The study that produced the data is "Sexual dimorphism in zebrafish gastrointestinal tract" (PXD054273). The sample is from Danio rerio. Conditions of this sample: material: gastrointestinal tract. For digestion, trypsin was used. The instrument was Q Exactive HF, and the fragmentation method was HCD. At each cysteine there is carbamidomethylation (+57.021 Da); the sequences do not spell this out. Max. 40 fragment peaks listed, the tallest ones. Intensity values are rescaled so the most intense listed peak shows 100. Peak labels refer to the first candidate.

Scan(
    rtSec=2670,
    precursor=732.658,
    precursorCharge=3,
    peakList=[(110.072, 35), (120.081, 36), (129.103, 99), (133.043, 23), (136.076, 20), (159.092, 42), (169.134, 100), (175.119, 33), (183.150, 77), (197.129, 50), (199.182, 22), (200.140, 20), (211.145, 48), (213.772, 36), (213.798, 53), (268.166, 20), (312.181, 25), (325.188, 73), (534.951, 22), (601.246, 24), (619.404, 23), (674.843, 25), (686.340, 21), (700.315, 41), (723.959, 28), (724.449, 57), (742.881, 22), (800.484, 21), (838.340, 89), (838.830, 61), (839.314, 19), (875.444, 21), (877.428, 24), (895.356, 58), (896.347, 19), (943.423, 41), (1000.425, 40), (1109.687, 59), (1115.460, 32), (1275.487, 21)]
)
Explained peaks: 169.134 (a2) | 838.340 (y14²⁺) | 325.188 (internal PIN) | 895.356 (y15²⁺) | 197.129 (b2) | 159.092 (imm W) | 943.423 (y7) | 700.315 (y5) | 1000.425 (y17²⁺) | 110.072 (imm H) | 175.119 (y1) | 1115.460 (y9) | 312.181 (y2) | 601.246 (y4) | 133.043 (imm C(cam)) | 1275.487 (y10)
Peptide call: PVPINPDSTCGDGWVCEHR, probability 0.99
Mods: only the fixed ones | Elemental formula: C92H138N28O31S2 | Theoretical neutral mass: 2194.9524 Da | Matched intensity: 46% | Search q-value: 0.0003 | Species: Danio rerio | Precursor neutral mass: 2194.952 Da